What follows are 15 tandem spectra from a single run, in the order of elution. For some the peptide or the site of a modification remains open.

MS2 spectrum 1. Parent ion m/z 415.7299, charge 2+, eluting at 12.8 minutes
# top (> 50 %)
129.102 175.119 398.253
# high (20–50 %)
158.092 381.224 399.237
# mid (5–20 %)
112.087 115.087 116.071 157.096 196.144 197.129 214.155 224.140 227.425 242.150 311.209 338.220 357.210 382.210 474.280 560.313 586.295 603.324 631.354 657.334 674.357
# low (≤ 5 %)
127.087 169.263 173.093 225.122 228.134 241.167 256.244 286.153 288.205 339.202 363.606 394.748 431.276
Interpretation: GVAEQK[+43.0058]R [85%]; none of these [15%]
Chemical formula: C33H59N13O12
Intensity explained: 44%
Fragment assignments:
  175.119 y1
  474.280 y3
  603.324 y4
  674.357 y5
  157.096 b2
  228.134 b3
  158.092 y1-17
  586.295 y4-17
  657.334 y5-17
  129.102 a2
  112.087 immonium R-17

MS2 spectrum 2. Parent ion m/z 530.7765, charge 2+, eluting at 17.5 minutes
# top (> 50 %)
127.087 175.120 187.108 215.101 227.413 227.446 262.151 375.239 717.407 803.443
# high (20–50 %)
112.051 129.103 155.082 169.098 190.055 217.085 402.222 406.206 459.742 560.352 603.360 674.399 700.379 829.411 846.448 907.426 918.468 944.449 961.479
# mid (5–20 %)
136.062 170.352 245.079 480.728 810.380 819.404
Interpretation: VDENGK[+43.0058]ISR [85%]; none of these [15%]
Chemical formula: C42H73N15O17
Intensity explained: 47%
Fragment assignments:
  175.120 y1
  262.151 y2
  375.239 y3
  603.360 y5
  717.407 y6
  846.448 y7
  961.479 y8
  215.101 b2
  700.379 y6-17
  829.411 y7-17
  944.449 y8-17
  187.108 a2
  217.085 internal-DE-28
  245.079 internal-DE

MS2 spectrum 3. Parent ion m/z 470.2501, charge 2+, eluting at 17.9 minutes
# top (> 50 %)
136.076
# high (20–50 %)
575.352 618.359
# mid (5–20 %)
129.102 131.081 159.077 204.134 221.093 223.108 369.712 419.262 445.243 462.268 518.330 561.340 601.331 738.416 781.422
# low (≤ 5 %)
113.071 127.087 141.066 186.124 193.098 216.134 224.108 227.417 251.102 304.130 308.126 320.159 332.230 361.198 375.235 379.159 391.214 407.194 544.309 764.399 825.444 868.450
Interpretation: ASYGVSK[+43.0058]GK [90%]
Chemical formula: C40H66N12O14
Intensity explained: 77%
Fragment assignments:
  204.134 y2
  375.235 y3
  462.268 y4
  561.340 y5
  618.359 y6
  781.422 y7
  391.214 y7^2
  868.450 y8
  159.077 b2
  379.159 b4
  129.102 y1-18
  186.124 y2-18
  445.243 y4-17
  544.309 y5-17
  601.331 y6-17
  764.399 y7-17
  141.066 b2-18
  304.130 b3-18
  131.081 a2
  193.098 internal-YG-28
  221.093 internal-YG
  223.108 internal-SY-28
  251.102 internal-SY
  308.126 internal-SYG
  320.159 internal-YGV
  407.194 internal-SYGV
  136.076 immonium Y

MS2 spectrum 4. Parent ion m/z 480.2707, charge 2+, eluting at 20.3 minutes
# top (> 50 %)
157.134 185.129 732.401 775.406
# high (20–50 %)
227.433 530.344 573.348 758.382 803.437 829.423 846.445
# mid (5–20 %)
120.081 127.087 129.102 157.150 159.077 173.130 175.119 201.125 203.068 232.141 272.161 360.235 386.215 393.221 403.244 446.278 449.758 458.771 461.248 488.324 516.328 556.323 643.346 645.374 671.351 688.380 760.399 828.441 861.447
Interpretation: IASDGLK[+43.0058]GR [90%]
Chemical formula: C39H70N14O14
Intensity explained: 63%
Fragment assignments:
  175.119 y1
  232.141 y2
  403.244 y3
  516.328 y4
  573.348 y5
  688.380 y6
  775.406 y7
  846.445 y8
  185.129 b2
  272.161 b3
  386.215 y3-17
  556.323 y5-17
  671.351 y6-17
  758.382 y7-17
  828.441 y8-18
  829.423 y8-17
  157.134 a2
  159.077 internal-AS
  203.068 internal-SD

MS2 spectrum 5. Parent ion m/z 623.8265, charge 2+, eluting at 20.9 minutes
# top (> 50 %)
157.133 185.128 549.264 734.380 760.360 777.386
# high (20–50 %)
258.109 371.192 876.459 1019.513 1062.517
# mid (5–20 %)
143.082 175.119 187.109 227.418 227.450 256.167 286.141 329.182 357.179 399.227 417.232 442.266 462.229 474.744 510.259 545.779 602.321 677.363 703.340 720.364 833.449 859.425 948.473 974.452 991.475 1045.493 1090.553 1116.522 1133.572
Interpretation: not identified

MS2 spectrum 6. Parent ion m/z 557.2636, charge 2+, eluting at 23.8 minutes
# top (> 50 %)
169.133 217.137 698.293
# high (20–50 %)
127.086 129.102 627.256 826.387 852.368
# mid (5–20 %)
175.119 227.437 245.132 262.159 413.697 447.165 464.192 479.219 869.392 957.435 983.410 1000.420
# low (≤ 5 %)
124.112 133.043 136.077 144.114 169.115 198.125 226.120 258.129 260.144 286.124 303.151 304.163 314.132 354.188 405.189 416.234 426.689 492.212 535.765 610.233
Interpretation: unidentified

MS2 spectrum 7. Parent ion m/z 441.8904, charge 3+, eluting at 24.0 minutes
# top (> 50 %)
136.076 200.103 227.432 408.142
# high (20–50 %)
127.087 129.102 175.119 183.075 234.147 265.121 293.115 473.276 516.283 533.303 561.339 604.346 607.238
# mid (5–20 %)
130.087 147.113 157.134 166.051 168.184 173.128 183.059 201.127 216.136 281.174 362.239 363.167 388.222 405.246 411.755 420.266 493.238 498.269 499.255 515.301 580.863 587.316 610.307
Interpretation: AQYEDIAQK[+43.0058]SK [90%]
Chemical formula: C56H90N16O21
Intensity explained: 60%
Fragment assignments:
  147.113 y1
  234.147 y2
  405.246 y3
  533.303 y4
  604.346 y5
  200.103 b2
  363.167 b3
  607.238 b5
  129.102 y1-18
  130.087 y1-17
  216.136 y2-18
  388.222 y3-17
  516.283 y4-17
  587.316 y5-17
  183.075 b2-17
  265.121 internal-YE-28
  293.115 internal-YE
  408.142 internal-YED
  136.076 immonium Y

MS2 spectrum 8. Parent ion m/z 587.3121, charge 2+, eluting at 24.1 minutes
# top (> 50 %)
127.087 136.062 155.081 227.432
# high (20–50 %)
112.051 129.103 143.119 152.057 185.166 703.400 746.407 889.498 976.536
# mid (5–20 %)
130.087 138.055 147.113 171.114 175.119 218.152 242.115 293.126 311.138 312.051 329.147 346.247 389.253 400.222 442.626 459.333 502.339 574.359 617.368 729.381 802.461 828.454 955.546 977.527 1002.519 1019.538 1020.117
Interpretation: GPSSVEDIK[+43.0058]AK [85%]; none of these [15%]
Chemical formula: C49H84N14O19
Intensity explained: 43%
Fragment assignments:
  147.113 y1
  218.152 y2
  389.253 y3
  502.339 y4
  617.368 y5
  746.407 y6
  1019.538 y9
  155.081 b2
  242.115 b3
  329.147 b4
  129.103 y1-18
  130.087 y1-17
  729.381 y6-17
  828.454 y7-17
  1002.519 y9-17
  311.138 b4-18
  127.087 a2
  400.222 internal-DIK[+43.0058]

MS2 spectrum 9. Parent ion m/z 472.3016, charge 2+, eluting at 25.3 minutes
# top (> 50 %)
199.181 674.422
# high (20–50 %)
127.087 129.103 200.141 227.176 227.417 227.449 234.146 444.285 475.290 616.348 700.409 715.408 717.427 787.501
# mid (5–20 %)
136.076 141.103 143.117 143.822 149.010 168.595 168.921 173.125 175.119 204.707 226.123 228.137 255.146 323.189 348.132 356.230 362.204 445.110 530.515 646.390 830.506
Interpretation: IIAK[+43.0058]LQSK [90%]
Chemical formula: C42H78N12O12
Intensity explained: 38%
Fragment assignments:
  234.146 y2
  362.204 y3
  475.290 y4
  646.390 y5
  717.427 y6
  830.506 y7
  227.176 b2
  129.103 y1-18
  700.409 y6-17
  199.181 a2
  356.230 internal-IAK[+43.0058]

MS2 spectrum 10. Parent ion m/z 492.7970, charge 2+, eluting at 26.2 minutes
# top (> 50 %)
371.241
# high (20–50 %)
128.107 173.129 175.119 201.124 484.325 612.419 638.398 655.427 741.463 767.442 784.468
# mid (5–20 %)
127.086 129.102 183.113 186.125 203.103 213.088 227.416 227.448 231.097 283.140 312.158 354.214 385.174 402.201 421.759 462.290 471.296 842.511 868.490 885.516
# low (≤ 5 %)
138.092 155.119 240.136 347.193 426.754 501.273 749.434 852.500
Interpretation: VTEK[+43.0058]IPVR [90%]
Chemical formula: C43H77N13O13
Intensity explained: 68%
Fragment assignments:
  175.119 y1
  371.241 y3
  484.325 y4
  655.427 y5
  784.468 y6
  885.516 y7
  201.124 b2
  354.214 y3-17
  638.398 y5-17
  767.442 y6-17
  868.490 y7-17
  183.113 b2-18
  312.158 b3-18
  173.129 a2
  203.103 internal-TE-28
  213.088 internal-TE-18
  231.097 internal-TE
  402.201 internal-TEK[+43.0058]

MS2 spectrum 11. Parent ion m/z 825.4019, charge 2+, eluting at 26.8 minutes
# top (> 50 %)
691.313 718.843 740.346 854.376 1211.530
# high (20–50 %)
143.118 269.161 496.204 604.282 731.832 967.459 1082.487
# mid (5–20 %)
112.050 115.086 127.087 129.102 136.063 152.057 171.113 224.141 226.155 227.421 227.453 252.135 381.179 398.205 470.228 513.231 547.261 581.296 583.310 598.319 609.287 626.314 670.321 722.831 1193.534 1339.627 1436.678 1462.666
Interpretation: not identified

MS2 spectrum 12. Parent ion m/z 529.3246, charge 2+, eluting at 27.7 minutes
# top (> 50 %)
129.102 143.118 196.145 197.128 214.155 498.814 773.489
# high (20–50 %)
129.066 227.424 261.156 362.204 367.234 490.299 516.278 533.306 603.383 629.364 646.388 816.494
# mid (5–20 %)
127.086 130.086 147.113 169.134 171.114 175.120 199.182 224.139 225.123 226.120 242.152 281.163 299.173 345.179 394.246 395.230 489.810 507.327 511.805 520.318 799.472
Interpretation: QIGIIK[+43.0058]TNK [90%]
Chemical formula: C46H84N14O14
Intensity explained: 55%
Fragment assignments:
  147.113 y1
  261.156 y2
  362.204 y3
  533.306 y4
  646.388 y5
  816.494 y7
  242.152 b2
  299.173 b3
  129.102 y1-18
  130.086 y1-17
  345.179 y3-17
  516.278 y4-17
  629.364 y5-17
  799.472 y7-17
  224.139 b2-18
  225.123 b2-17
  281.163 b3-18
  394.246 b4-18
  395.230 b4-17
  507.327 b5-18
  214.155 a2
  520.318 p-18^2
  143.118 internal-IG-28
  171.114 internal-IG

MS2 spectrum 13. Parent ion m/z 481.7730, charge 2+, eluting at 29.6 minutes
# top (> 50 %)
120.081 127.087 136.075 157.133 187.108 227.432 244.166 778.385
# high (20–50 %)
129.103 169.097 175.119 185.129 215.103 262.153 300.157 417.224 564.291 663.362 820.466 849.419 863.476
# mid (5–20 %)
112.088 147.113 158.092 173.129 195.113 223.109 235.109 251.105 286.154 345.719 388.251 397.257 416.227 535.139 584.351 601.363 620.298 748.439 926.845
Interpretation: VDFSK[+43.0058]VPK [90%]
Chemical formula: C44H71N11O13
Intensity explained: 28%
Fragment assignments:
  147.113 y1
  244.166 y2
  601.363 y5
  748.439 y6
  863.476 y7
  215.103 b2
  620.298 b5
  129.103 y1-18
  584.351 y5-17
  187.108 a2
  120.081 immonium F

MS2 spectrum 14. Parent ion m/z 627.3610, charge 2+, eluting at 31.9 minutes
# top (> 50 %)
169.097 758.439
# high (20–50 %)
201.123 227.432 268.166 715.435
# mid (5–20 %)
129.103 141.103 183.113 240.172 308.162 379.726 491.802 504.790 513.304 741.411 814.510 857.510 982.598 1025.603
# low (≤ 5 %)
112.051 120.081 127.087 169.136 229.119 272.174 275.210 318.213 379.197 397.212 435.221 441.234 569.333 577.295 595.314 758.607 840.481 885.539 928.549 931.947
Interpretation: EVPAVPETLK[+43.0058]K [85%]; none of these [15%]
Chemical formula: C56H96N14O18
Intensity explained: 44%
Fragment assignments:
  318.213 y2
  758.439 y6
  379.726 y6^2
  857.510 y7
  928.549 y8
  1025.603 y9
  513.304 y9^2
  229.119 b2
  397.212 b4
  129.103 y1-18
  741.411 y6-17
  840.481 y7-17
  504.790 y9-17^2
  308.162 b3-18
  379.197 b4-18
  201.123 a2
  268.166 internal-VPA
  441.234 internal-PETL
  595.314 internal-PAVPET

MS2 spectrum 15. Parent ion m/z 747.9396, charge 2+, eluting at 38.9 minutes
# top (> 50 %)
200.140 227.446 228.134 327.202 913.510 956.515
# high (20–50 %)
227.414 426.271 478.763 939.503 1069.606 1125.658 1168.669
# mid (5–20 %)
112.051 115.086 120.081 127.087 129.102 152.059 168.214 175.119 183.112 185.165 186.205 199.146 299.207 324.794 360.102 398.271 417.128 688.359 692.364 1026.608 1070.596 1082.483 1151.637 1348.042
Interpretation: NLVVIPK[+43.0058]SVTPER [90%]
Chemical formula: C66H115N19O20
Intensity explained: 55%
Fragment assignments:
  175.119 y1
  688.359 y6
  956.515 y8
  478.763 y8^2
  1069.606 y9
  1168.669 y10
  228.134 b2
  327.202 b3
  426.271 b4
  1151.637 y10-17
  200.140 a2
  299.207 a3
  199.146 internal-VV

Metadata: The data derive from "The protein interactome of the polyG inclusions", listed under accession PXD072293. Organism(s): Homo sapiens. The study identifies proteins associated with polyG intranuclear inclusions, relevant to neuronal intranuclear inclusion disease. HEK293T cells expressing nuclear-localized polyG–EGFP were lysed and the inclusions were purified by differential centrifugation and high-salt and sarcosyl washes, then analysed by proteomics. Recorded for this sample: strain: HEK293T; material: cells; genotype: nuclear polyG-EGFP overexpression; treatment: transfection with polyG-EGFP plasmid; time: 48 hours post transfection; extract: purified sarcosyl-insoluble inclusion fraction. Protein cleavage by trypsin. Acquired on timsTOF Pro with HCD.